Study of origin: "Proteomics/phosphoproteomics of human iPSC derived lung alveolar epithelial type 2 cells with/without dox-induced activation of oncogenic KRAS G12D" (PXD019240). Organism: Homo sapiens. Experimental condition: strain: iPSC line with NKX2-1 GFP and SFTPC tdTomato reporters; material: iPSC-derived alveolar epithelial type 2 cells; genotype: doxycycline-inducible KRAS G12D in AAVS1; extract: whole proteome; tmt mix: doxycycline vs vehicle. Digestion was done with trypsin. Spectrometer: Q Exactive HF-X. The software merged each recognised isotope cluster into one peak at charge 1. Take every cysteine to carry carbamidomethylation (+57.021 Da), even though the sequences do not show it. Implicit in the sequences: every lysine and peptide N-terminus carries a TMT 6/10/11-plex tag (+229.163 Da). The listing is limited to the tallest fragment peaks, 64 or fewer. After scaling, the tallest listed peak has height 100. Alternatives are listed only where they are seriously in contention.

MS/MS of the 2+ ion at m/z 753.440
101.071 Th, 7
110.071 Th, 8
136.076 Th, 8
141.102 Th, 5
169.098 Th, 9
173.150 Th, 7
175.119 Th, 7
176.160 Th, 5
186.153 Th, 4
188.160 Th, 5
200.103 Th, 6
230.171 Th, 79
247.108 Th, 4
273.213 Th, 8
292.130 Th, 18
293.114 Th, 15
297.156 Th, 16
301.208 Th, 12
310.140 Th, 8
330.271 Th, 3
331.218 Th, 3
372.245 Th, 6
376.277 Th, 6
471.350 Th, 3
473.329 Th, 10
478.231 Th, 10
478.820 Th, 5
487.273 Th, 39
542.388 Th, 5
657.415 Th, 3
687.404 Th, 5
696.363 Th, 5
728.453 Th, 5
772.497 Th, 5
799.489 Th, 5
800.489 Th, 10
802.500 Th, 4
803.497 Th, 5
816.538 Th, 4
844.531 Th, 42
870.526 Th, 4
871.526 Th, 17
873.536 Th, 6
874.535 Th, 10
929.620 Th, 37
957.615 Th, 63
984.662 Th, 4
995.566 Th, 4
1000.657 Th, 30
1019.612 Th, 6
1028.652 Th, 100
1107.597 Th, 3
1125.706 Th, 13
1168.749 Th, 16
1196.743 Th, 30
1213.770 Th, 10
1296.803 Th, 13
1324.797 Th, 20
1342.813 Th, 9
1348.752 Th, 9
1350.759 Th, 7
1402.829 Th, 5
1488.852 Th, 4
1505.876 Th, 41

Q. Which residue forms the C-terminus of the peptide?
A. Tyrosine, Y.

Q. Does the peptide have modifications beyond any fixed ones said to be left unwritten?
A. The answer is no.

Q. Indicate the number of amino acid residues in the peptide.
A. Number of residues: 10.

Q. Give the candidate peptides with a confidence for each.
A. AADKLAPAQY
Probability: 99%

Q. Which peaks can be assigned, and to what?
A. 101.071 (Q immonium) | 136.076 (Y immonium) | 141.102 (internal AP-28) | 169.098 (internal AP) | 200.103 (internal AQ) | 230.171 (intact tag) | 273.213 (a(1)) | 292.130 (y(2)-18) | 293.114 (y(2)-17) | 297.156 (internal PAQ) | 301.208 (b(1)) | 310.140 (y(2)) | 372.245 (b(2)) | 471.350 (internal KL) | 478.231 (y(4)) | 487.273 (b(3)) | 542.388 (internal KLA) | 657.415 (internal ADKL) | 816.538 (a(4)) | 844.531 (b(4)) | 929.620 (a(5)) | 957.615 (b(5)) | 1000.657 (a(6)) | 1019.612 (y(7)) | 1028.652 (b(6)) | 1125.706 (b(7)) | 1168.749 (a(8)) | 1196.743 (b(8)) | 1296.803 (a(9)) | 1324.797 (b(9)) | 1505.876 (precursor)

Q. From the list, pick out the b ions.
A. b1, b2, b3, b4, b5, b6, b7, b8 and b9.

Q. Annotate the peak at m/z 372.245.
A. m/z 372.245 = b(2); the first 2 residues (AA), charge 1+.

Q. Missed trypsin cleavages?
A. 1; cleavage was missed after K4.